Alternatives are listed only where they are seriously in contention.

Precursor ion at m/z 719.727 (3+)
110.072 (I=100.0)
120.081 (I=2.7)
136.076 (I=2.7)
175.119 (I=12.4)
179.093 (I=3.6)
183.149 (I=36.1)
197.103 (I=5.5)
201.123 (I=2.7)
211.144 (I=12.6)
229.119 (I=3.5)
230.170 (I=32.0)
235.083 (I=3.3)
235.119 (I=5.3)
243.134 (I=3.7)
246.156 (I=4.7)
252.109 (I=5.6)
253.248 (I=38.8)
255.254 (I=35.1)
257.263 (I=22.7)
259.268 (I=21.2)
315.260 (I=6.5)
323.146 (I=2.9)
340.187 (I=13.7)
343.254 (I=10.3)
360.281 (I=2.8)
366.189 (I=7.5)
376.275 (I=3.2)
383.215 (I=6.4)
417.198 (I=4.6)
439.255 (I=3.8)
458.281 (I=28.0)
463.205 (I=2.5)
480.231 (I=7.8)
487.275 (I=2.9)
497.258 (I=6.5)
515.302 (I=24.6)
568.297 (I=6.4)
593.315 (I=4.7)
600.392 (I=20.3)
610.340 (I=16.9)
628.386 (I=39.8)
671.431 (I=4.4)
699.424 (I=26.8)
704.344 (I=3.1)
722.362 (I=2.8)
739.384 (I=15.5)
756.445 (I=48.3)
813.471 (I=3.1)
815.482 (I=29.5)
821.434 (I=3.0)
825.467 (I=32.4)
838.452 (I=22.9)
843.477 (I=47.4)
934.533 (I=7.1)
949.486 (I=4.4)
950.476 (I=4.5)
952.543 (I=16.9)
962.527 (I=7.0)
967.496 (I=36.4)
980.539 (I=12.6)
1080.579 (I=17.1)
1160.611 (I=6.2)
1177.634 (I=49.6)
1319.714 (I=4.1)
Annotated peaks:
y1 +R	175.119
y2 +A	246.156
y3 +H	383.215
y4 +N	497.258
y5 +I	610.340
y6 +E	739.384
y7 +V	838.452
y8 +E	967.496
y9 +I	1080.579
y10 +P	1177.634
b1 +(tmt)-L	343.254
b2 +D	458.281
b3 +G	515.302
b4 +L	628.386
b5 +A	699.424
b6 +G	756.445
b7 +S	843.477
b8 +H	980.539
b11 +PIE	1319.714
y3-NH3	366.189
y4-NH3	480.231
y5-NH3	593.315
y6-NH3	722.362
y7-NH3	821.434
y8-H2O	949.486
y8-NH3	950.476
y10-NH3	1160.611
b7-H2O	825.467
b8-H2O	962.527
a1	315.260
a4	600.392
a5	671.431
a7	815.482
a8	952.543
internal-PI-CO	183.149
internal-EV-CO	201.123
internal-PI	211.144
internal-EV	229.119
internal-HP	235.119
internal-IE	243.134
internal-NH	252.109
internal-NHA	323.146
internal-PIE	340.187
internal-PIEV	439.255
internal-PIEVE	568.297
immonium H	110.072
whole tag	230.170
Possible identities:
  (tmt)-LDGLAGSHPIEVEINHAR - 99%
Mods: a TMT 6/10/11-plex tag on the N-terminus; Formula: C91[13C]4H154N27[15N]O29; Theoretical neutral mass: 2156.1541 Da; Intensity explained: 83%; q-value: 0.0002; Protein: Aminopeptidase (KIW84_051242, A0A9D4WJM1); Position in protein: 416-433; Measured neutral mass: 2156.159 Da; Order taken from the database: none

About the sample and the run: This sample is of Lathyrus oleraceus subsp. oleraceus origin. Experimental condition: material: seed protein isolate. The proteins underwent trypsin digestion. MS/MS acquired on Q Exactive.